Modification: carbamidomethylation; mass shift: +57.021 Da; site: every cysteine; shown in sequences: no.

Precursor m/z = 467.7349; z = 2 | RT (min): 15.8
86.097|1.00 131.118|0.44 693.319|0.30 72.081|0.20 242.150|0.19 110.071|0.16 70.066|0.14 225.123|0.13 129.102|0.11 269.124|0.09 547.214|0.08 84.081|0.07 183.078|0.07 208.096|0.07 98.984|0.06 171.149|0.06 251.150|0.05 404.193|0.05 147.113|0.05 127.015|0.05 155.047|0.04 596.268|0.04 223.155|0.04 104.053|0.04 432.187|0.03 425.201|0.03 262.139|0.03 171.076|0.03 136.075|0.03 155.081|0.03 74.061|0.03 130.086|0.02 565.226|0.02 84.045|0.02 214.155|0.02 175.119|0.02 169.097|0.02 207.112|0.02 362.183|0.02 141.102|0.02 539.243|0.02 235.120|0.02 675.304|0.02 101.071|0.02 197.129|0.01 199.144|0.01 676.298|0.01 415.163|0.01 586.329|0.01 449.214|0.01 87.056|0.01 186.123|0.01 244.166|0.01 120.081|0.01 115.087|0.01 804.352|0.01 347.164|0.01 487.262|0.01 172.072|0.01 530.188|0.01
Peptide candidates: {"LQPGNYDK": "firm"}
Precursor mass error: -0.4 ppm; Explained intensity: 60%; Neutral mass: 933.455 Da
Explained peaks:
- y_1, 147.113
- y_2, 262.139
- y_3, 425.201
- y_4, 539.243
- y_5, 596.268
- y_6, 693.319
- y_6(2+), 347.164
- b_2, 242.150
- y_1-H2O, 129.102
- y_1-NH3, 130.086
- y_6-H2O, 675.304
- y_6-NH3, 676.298
- y_7-NH3, 804.352
- b_2-NH3, 225.123
- a_2, 214.155
- internal PG, 155.081
- internal GN, 172.072
- internal PGN, 269.124
- internal PGNY, 432.187
- internal PGNYD, 547.214
- immonium P, 70.066
- immonium Q-NH3, 84.045
- immonium K-NH3, 84.081
- immonium L/I, 86.097
- immonium N, 87.056
- immonium Q, 101.071
- immonium Y, 136.075

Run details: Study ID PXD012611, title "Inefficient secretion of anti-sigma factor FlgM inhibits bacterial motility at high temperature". The sample analysed here came from Escherichia coli. Experimental condition: run type: fraction series; material: cells; pool: peptides of all growth temperatures (37°C and 42°C); extract: high pH reversed-phase peptide fraction. Proteolytic enzyme: trypsin. Mass spectrometer used: Q Exactive.